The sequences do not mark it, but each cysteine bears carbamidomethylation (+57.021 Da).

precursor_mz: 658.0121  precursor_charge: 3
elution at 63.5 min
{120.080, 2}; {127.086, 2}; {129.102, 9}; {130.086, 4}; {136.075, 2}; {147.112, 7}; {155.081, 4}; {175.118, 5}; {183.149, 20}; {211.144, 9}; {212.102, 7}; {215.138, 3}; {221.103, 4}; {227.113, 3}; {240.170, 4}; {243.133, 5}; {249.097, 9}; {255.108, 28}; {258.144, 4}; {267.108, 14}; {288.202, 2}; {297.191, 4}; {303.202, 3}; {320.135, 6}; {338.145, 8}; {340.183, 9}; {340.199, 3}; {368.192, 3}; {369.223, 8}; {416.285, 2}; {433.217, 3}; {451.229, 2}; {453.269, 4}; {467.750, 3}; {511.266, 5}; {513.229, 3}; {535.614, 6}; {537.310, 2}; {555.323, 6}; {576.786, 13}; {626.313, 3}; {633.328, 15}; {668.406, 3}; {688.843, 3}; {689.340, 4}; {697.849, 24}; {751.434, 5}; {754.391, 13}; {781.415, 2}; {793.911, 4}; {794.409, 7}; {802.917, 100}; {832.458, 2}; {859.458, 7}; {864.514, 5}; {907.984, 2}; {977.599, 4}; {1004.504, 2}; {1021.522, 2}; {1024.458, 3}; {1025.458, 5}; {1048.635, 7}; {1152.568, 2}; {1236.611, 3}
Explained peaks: 175.118 [y1+ +R], 369.223 [y3+ +PP], 467.750 [y9++], 1021.522 [y10+ +S], 511.266 [y10++], 576.786 [y11++ +M], 633.328 [y12++ +I], 697.849 [y13++ +E], 754.391 [y14++ +L], 802.917 [y15++ +P], 859.458 [y16++ +L], 907.984 [y17++ +P], 255.108 [b3+ +(carb)-GGP], 368.192 [b4+ +L], 1152.568 [b12+], 1004.504 [y10-NH3+], 688.843 [y13-H2O++], 689.340 [y13-NH3++], 793.911 [y15-H2O++], 794.409 [y15-NH3++], 227.113 [a3+], 340.199 [a4+], 127.086 [int GP-CO], 155.081 [int GP], 183.149 [int PL-CO], 211.144 [int PL], 215.138 [int LE-CO], 243.133 [int LE], 453.269 [int LPLE]
Peptide call: (carb)-GGPLPLEIMSGGGTHRPPR (99%)
Modifications: carbamylation on the N-terminus
Error: +1.8 ppm
Matched intensity: 65%
Protein: Unconventional myosin-If (MYO1F, O00160)
Neutral mass: 1971.014 Da
Order not shown by the fragments: G1-G2, G13-R16

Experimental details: Taxonomy: Homo sapiens. Conditions of this sample: clinical group: histologically normal; time: adult; material: CD8+ T cells; extract: basic reversed-phase peptide fractionation; method: basic reversed-phase fractionation, LTQ Orbitrap Elite; fraction: 26. Proteins were cut into peptides with trypsin. Fragmentation: HCD.